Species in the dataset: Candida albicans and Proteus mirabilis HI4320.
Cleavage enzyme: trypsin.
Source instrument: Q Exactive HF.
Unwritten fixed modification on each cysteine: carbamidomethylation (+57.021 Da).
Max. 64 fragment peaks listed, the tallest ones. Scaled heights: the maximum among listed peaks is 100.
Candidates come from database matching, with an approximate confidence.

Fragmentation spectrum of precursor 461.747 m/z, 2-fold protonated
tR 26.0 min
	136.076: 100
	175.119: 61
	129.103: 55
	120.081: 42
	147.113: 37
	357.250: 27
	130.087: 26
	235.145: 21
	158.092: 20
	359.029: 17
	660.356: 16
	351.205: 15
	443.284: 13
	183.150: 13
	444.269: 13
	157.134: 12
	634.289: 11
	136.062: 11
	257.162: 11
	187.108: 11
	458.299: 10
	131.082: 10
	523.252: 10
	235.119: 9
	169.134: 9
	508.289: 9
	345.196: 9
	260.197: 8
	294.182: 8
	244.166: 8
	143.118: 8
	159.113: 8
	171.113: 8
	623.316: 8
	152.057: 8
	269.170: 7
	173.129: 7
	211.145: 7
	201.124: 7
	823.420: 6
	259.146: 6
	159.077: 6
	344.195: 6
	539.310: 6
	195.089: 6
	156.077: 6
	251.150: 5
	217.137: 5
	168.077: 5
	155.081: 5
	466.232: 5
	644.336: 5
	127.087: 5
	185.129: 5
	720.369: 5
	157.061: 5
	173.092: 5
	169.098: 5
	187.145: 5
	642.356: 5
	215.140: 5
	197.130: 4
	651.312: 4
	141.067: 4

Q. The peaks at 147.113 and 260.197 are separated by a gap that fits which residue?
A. Observed 113.084, residue mass 113.084, matched to leucine or isoleucine (L/I).

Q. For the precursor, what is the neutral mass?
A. A neutral mass of 921.479 Da follows from (m/z − 1.00728) × 2.

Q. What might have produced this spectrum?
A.
#1 VYSDTPLK 99%

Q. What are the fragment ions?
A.
m/z 147.113: y1
m/z 260.197: y2
m/z 357.250: y3
m/z 458.299: y4
m/z 660.356: y6
m/z 823.420: y7
m/z 129.103: y1-H2O
m/z 130.087: y1-NH3
m/z 235.145: a2
m/z 136.076: Imm-Y

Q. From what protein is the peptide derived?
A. Membrane protein (PMI2171, B4F1N9, Proteus mirabilis), residues 121 to 128.